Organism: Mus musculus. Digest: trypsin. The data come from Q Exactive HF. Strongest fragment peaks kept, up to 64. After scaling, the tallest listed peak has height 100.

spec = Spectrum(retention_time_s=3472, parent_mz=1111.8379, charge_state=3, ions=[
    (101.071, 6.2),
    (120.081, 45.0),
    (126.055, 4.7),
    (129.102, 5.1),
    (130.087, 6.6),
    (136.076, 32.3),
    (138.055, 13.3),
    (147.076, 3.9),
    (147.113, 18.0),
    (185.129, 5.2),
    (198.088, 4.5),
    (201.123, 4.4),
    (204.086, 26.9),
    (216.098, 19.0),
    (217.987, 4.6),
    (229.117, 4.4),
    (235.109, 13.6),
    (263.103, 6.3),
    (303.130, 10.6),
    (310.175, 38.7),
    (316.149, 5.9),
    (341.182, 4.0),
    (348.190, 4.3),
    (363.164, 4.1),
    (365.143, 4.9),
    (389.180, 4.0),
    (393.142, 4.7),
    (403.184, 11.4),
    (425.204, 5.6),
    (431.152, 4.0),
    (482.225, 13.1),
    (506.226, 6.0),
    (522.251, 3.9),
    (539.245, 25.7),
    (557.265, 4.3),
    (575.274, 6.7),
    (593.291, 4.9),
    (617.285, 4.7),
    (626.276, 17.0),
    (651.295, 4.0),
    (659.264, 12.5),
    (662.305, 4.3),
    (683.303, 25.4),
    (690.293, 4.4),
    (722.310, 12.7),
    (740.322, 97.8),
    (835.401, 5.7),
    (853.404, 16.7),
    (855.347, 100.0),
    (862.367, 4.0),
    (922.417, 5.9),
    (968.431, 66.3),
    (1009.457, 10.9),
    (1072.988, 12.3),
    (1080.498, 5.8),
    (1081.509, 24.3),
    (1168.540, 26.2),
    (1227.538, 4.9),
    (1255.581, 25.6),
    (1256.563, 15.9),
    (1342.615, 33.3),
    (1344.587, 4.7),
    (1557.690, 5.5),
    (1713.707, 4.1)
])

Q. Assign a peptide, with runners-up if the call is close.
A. LAYSSAM[Oxidation]LSSAESSLDFSQSSSLLN[Deamidated]GGSGGDYK - 99%

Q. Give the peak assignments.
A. [(101.071, "Q immonium"), (120.081, "F immonium"), (129.102, "y(1)-H2O"), (130.087, "y(1)-NH3"), (136.076, "Y immonium"), (147.076, "y(2)-NH3 2+"), (147.113, "y(1)"), (185.129, "b(2)"), (198.088, "internal SQ-H2O"), (201.123, "internal LS"), (216.098, "internal SQ"), (229.117, "internal LD"), (235.109, "internal AY"), (263.103, "internal DF"), (303.130, "internal SQS"), (310.175, "y(2)"), (316.149, "internal SLD"), (348.190, "b(3)"), (363.164, "internal FSQ"), (393.142, "internal SSAM[Oxidation]"), (403.184, "internal SSLD"), (425.204, "y(3)"), (482.225, "y(4)"), (522.251, "b(5)"), (539.245, "y(5)"), (575.274, "b(6)-H2O"), (593.291, "b(6)"), (626.276, "y(6)"), (683.303, "y(7)"), (722.310, "b(7)-H2O"), (740.322, "b(7)"), (835.401, "b(8)-H2O"), (853.404, "b(8)"), (855.347, "y(9)"), (922.417, "b(9)-H2O"), (968.431, "y(10)"), (1009.457, "b(10)-H2O"), (1080.498, "b(11)-H2O"), (1081.509, "y(11)"), (1168.540, "y(12)"), (1227.538, "b(12)"), (1255.581, "y(13)"), (1342.615, "y(14)"), (1557.690, "y(16)")]

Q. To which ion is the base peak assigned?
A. You are looking at y(9) at m/z 855.347, which corresponds to the last 9 residues (NGGSGGDYK), charge 1+.

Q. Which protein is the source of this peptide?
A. Neurofilament medium polypeptide (Nefm, P08553), residues 61 to 93.